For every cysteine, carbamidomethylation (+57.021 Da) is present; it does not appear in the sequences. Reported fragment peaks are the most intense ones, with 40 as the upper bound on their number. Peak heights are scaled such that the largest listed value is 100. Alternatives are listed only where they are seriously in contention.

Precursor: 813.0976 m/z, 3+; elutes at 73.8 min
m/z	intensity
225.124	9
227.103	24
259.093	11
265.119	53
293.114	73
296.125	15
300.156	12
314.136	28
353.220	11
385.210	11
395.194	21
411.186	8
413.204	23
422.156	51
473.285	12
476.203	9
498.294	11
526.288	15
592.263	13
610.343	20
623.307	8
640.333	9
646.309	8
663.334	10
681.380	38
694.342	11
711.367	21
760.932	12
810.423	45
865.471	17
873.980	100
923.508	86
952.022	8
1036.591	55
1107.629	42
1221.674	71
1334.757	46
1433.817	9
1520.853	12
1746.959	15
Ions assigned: 473.285 is y4; 610.343 is y5 +H; 681.380 is y6 +A; 810.423 is y7 +E; 923.508 is y8 +L; 1036.591 is y9 +I; 1107.629 is y10 +A; 1221.674 is y11 +N; 1334.757 is y12 +L; 1433.817 is y13 +V; 1520.853 is y14 +S; 760.932 is y14²⁺; 1746.959 is y16 +PE; 873.980 is y16²⁺; 952.022 is y18²⁺ +GV; 293.114 is b2 +YE; 422.156 is b3 +E; 592.263 is b5 +LG; 865.471 is y16-NH3²⁺; 265.119 is a2; 227.103 is int(PE); 259.093 is int(EE); 296.125 is int(PES-H2O); 300.156 is int(ELG); 314.136 is int(PES); 413.204 is int(VPES); 526.288 is int(PESVL); 640.333 is int(PESVLN)
Proposed peptide: YEELGVPESVLNAILEAHNAIR, 99%
Chemical formula: C108H173N29O35 | Theoretical neutral mass: 2436.2649 Da | Precursor error: +2.5 ppm | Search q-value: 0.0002

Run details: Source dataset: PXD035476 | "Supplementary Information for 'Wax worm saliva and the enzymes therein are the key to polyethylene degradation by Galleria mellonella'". Species of origin: Galleria mellonella. Sample conditions: material: saliva; time: larva; medium: beeswax. The digesting enzyme was trypsin. Instrument used: Q Exactive HF.